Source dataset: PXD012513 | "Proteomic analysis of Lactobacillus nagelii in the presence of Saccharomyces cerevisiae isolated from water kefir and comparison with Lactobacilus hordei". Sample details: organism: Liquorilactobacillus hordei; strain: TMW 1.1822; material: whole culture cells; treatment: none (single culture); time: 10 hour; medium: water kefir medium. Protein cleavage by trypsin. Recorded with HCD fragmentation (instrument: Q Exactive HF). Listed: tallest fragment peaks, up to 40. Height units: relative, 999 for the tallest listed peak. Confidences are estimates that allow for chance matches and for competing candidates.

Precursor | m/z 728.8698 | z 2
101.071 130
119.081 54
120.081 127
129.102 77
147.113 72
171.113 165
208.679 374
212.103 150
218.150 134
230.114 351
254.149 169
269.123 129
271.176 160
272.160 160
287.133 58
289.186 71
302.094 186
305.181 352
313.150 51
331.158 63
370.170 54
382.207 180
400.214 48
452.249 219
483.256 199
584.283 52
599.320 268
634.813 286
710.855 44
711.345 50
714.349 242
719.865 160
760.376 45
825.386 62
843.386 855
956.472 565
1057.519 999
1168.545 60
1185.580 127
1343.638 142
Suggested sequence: LGTQTIEDFFSAK [99%]
Theoretical neutral mass: 1455.7246 Da
Precursor error: +0.3 ppm
Explained intensity: 87%
Backbone bonds with an ion: 12 of 12
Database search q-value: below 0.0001
Protein: Oleate hydratase (BSQ49_10480, A0A3Q8CAQ5)
Species: Liquorilactobacillus hordei
Observed mass: 1455.725 Da
Order not shown by the fragments: none
Annotated peaks:
147.11 y1+ +K
218.15 y2+ +A
305.18 y3+ +S
452.25 y4+ +F
599.32 y5+ +F
714.35 y6+ +D
843.39 y7+ +E
956.47 y8+ +I
1057.52 y9+ +T
1185.58 y10+ +Q
1343.64 y12+ +GT
171.11 b2+ +LG
272.16 b3+ +T
400.21 b4+ +Q
129.10 y1-H2O+
825.39 y7-H2O+
1168.55 y10-NH3+
584.28 y10-H2O++
634.81 y11-H2O++
254.15 b3-H2O+
382.21 b4-H2O+
483.26 b5-H2O+
719.87 precursor-H2O++
212.10 internal TQ-H2O
230.11 internal TQ
269.12 internal GTQ-H2O
287.13 internal GTQ
313.15 internal TQT-H2O
331.16 internal TQT
101.07 imm Q
120.08 imm F